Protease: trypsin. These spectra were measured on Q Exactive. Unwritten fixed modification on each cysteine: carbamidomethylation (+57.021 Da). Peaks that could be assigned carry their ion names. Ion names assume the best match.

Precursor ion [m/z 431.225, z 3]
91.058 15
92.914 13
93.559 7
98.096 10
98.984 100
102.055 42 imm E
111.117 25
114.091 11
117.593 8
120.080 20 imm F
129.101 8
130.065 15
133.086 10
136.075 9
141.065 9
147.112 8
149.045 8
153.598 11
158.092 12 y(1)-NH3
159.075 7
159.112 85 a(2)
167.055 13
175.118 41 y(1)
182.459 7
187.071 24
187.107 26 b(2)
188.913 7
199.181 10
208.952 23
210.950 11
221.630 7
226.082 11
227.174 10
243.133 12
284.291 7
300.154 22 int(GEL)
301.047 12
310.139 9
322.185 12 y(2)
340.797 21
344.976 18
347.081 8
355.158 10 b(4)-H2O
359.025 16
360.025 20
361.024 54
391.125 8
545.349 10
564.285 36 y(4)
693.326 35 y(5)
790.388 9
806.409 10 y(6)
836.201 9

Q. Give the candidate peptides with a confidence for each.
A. {"SVGELLENQFR": "almost certain"}

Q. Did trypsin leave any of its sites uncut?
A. No, none.

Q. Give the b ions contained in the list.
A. b2.